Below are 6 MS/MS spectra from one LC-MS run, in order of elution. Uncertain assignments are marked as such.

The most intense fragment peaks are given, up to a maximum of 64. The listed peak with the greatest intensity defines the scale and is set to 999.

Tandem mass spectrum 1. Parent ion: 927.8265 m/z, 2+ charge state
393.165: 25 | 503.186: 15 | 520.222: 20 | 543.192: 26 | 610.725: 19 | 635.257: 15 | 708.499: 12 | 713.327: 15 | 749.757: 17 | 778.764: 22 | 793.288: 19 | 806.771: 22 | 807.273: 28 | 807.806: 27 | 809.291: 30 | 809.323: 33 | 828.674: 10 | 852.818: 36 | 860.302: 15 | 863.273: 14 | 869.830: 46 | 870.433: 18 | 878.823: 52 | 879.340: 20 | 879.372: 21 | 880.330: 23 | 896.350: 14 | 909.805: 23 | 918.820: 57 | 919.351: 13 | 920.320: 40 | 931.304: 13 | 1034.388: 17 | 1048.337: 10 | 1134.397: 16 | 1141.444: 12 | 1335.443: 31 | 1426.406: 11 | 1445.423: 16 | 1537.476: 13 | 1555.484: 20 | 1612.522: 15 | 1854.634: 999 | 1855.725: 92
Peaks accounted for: 793.288 = y7 | 880.330 = y8 +S | 1335.443 = y13 | 749.757 = y14++ +Y | 1555.484 = y15 +G | 1612.522 = y16 +G | 806.771 = y16++ | 520.222 = b5 | 1537.476 = y15-H2O | 503.186 = b5-NH3 | 878.823 = precursor-H3PO4++ | 918.820 = precursor-H2O++ | 1854.634 = precursor | 807.273 = y16++ isotope
Ranked matches:
1) NQGGYGGSS(+79.97)SSSSY(+79.97)GSGR (speculative, 10%)
2) NQGGYGGS(+79.97)SSSSSY(+79.97)GSGR (speculative, 10%)
3) NQGGYGGSSS(+79.97)SSSY(+79.97)GSGR (speculative, 10%)
4) NQGGYGGS(+79.97)SSS(+79.97)SSYGSGR (speculative, 10%)
5) none of these (tentative, 60%)
The site of the modification is ambiguous.

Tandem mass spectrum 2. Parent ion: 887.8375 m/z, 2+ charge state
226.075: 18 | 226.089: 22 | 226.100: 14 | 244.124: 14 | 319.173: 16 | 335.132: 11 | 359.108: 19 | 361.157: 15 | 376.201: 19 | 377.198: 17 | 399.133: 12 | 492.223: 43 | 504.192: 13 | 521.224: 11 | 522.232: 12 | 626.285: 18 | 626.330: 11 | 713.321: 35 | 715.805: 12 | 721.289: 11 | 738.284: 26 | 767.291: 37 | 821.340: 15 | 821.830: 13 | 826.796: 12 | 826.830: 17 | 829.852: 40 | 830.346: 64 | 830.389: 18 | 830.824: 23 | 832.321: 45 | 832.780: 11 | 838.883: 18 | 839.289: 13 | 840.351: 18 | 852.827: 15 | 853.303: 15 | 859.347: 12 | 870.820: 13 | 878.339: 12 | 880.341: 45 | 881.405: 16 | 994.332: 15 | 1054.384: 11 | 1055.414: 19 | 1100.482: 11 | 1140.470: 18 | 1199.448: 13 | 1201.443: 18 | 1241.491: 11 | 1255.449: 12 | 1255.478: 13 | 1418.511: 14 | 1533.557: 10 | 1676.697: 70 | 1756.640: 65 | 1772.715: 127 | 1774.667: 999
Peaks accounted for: 319.173 = y3 +SGR | 376.201 = y4 +G | 626.285 = y6 +SY | 713.321 = y7 +S | 1054.384 = y10 +S(+79.97)SS | 1255.449 = y13 +GGS | 1418.511 = y14 +Y | 738.284 = y15++ +G | 830.824 = y17++ +QG | 721.289 = b8 | 522.232 = y5-NH3 | 1774.667 = precursor
Ranked matches:
1) NQGGYGGSS(+79.97)SSSSYGSGR (speculative, 35%)
2) NQGGYGGSSS(+79.97)SSSYGSGR (speculative, 25%)
3) NQGGYGGSSSS(+79.97)SSYGSGR (speculative, 25%)
4) none of these (speculative, 15%)
The site of the modification is ambiguous.

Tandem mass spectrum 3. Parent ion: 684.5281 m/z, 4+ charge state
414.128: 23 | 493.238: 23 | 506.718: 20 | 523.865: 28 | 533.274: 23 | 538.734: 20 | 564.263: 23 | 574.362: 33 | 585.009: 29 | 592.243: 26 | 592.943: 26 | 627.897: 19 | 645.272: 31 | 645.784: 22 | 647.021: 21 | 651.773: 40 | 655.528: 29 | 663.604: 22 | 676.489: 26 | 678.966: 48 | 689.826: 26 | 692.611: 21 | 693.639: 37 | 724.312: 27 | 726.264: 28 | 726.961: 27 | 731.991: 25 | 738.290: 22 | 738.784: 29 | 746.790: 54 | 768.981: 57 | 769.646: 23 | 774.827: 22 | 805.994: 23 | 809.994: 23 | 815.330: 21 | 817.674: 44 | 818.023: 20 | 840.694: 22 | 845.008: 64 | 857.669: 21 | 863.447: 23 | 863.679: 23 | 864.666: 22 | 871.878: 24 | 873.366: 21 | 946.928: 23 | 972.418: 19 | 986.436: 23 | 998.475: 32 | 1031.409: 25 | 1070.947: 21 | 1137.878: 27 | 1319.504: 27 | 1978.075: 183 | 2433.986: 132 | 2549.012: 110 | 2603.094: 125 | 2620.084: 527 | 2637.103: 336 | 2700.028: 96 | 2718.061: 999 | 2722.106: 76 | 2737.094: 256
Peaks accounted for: 574.362 = y5 | 663.604 = y17+++ | 692.611 = y18+++ +S | 768.981 = y20+++ +QT | 2433.986 = y21 +E | 2549.012 = y22 +D | 746.790 = b13++ | 863.679 = b22+++ | 738.290 = b13-NH3++
Ranked matches:
1) WDEQTSNTKGDDDEES(+79.97)DEEAVKK (fair, 75%)
2) WDEQTSNT(+79.97)KGDDDEESDEEAVKK (speculative, 5%)
3) WDEQTS(+79.97)NTKGDDDEESDEEAVKK (speculative, 5%)
4) none of these (speculative, 15%)
The site of the modification is ambiguous.

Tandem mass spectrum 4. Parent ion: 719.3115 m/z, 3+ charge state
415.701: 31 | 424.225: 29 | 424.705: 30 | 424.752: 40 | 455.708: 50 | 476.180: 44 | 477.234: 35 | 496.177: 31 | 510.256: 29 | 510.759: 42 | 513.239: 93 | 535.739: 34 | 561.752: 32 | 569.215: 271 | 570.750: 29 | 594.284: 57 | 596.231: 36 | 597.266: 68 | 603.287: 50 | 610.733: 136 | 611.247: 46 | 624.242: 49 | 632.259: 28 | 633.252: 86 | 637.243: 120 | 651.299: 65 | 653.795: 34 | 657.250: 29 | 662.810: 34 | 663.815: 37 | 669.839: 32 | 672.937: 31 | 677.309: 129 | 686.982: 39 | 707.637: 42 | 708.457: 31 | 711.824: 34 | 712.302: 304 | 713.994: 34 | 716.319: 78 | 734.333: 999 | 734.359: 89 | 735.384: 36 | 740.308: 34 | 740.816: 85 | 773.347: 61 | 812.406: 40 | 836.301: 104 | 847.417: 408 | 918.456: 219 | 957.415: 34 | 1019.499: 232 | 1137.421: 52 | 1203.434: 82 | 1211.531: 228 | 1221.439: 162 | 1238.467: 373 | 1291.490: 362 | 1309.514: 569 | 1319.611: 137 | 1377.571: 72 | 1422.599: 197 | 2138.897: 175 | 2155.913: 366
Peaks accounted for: 477.234 = y4 | 677.309 = y6 +AE | 734.333 = y7 +G | 847.417 = y8 +I | 918.456 = y9 +A | 1019.499 = y10 +T | 510.256 = y10++ | 603.287 = y12++ +GE | 1319.611 = y13 +N | 773.347 = y15++ +PE | 476.180 = b8++ | 1137.421 = b10 +GE | 569.215 = b10++ | 1238.467 = b11 +T | 1309.514 = b12 +A | 1422.599 = b13 +I | 740.308 = b14++ +G | 716.319 = y7-H2O | 415.701 = y8-NH3++ | 594.284 = y12-H2O++ | 651.299 = y13-H2O++ | 513.239 = b5-H3PO4 | 455.708 = b9-H3PO4++ | 496.177 = b9-NH3++ | 1221.439 = b11-NH3 | 570.750 = b11-H3PO4++ | 610.733 = b11-H2O++ | 1211.531 = b12-H3PO4 | 1291.490 = b12-H2O | 662.810 = b13-H3PO4++ | 2155.913 = precursor
Ranked matches:
1) TGRDT(+79.97)PENGETAIGAENSEK (good, 85%)
2) T(+79.97)GRDTPENGETAIGAENSEK (speculative, 15%)
The site of the modification is ambiguous.
Modified residues: phosphorylation on T5
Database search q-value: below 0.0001
Residues whose order the peaks leave open: T1-T5, P6-E7, G9-E10, A15-E16, N17-K20

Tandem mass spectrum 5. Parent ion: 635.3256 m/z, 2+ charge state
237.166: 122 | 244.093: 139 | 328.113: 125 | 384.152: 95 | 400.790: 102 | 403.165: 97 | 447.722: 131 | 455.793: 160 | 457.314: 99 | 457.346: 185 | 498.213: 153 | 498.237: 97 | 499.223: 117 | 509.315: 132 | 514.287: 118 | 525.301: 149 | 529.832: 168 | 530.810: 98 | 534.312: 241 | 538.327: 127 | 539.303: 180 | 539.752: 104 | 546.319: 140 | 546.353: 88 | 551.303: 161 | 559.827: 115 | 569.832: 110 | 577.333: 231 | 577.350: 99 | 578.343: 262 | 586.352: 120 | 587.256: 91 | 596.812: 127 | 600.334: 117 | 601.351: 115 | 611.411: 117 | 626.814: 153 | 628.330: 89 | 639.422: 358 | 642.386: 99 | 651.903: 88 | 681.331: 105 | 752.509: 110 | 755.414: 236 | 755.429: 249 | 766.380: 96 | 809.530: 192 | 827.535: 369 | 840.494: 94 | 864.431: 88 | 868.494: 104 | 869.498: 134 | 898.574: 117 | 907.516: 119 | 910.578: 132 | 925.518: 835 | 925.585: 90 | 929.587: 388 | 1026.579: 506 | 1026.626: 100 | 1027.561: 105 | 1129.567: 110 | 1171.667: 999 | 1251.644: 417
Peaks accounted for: 755.414 = y6 | 868.494 = y7 +L | 925.518 = y8 +G | 1026.579 = y9 +T | 244.093 = b2 +NE | 628.330 = b6 | 457.314 = y4-H3PO4 | 827.535 = y8-H3PO4 | 907.516 = y8-H2O | 328.113 = b3-NH3 | 384.152 = b4-H2O | 498.213 = b5-NH3 | 600.334 = a6 | 586.352 = precursor-H3PO4++ | 626.814 = precursor-NH3++
Ranked matches:
1) NETGLLSS(+79.97)IKK (good, 85%)
2) NETGLLS(+79.97)SIKK (speculative, 15%)
The site of the modification is ambiguous.
Modified residues: phosphorylation on S8
Residues whose order the peaks leave open: N1-E2, S7-K11

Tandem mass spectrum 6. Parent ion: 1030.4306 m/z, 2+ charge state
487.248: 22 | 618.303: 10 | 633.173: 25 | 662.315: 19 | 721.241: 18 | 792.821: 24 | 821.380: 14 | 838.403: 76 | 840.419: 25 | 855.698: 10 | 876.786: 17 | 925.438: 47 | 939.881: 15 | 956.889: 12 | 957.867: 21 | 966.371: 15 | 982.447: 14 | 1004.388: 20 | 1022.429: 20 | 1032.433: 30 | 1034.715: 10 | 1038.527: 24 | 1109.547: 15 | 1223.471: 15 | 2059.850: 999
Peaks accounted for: 838.403 = y8 | 925.438 = y9 +S | 1038.527 = y10 +L | 956.889 = y17++ | 721.241 = b5 | 792.821 = b14++ | 821.380 = y8-NH3 | 2059.850 = precursor
Ranked matches:
1) FSGWY(+79.97)DADLSPAGHEEAK (fair, 80%)
2) FS(+79.97)GWYDADLSPAGHEEAK (speculative, 10%)
The site of the modification is ambiguous.

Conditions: Derived from Homo sapiens. Sample details: strain: HEK293T; material: cell lysate; extract: TiO2 phosphopeptide enrichment. The protein sample was treated with trypsin for digestion.